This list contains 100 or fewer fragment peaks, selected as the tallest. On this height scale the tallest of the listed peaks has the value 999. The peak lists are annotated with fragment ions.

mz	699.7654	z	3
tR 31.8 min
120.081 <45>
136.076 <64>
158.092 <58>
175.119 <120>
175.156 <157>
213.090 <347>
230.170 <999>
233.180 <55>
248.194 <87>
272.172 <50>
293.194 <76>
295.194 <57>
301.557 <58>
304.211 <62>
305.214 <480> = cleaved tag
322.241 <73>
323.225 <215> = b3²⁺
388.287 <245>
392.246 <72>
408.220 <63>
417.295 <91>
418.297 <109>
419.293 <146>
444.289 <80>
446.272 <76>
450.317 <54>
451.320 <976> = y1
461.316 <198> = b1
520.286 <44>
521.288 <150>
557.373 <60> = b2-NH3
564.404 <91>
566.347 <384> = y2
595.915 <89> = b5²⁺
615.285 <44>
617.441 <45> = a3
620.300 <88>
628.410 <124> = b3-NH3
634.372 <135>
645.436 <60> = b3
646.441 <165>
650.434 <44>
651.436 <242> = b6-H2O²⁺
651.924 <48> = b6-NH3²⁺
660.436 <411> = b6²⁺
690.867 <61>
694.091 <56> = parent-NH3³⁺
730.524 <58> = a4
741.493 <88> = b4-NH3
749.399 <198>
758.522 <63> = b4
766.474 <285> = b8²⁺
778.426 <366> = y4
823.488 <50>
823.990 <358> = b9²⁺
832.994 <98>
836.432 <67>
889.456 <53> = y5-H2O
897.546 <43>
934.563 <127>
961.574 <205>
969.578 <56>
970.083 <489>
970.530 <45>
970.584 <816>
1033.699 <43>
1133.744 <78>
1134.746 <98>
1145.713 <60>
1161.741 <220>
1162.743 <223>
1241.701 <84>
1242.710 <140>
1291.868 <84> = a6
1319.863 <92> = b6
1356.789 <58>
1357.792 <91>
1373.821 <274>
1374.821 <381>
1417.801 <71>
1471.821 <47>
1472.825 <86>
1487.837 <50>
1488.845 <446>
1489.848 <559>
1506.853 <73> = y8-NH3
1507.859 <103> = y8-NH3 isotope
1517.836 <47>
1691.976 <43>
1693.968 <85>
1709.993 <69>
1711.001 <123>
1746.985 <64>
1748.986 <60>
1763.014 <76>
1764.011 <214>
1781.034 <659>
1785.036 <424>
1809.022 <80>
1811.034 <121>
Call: (+304.21)-RLAIK(+304.21)EPDDK(+304.21) - 99%
Modified residues: a TMTpro tag on the N-terminus, a TMTpro tag on K5 and a TMTpro tag on K10
Error: -1.5 ppm
Share of listed intensity explained: 31%
Bonds covered: 7 of 9
Measured neutral mass: 2096.274 Da
Stretches of unproven order: L2-A3, P7-D8

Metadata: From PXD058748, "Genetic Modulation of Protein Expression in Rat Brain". The sample analysed here came from Rattus norvegicus. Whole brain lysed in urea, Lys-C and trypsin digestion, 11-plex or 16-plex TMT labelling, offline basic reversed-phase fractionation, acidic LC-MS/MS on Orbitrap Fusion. The sample: material: whole brain. Cleaved with trypsin. Run on Orbitrap Fusion, fragmented with HCD.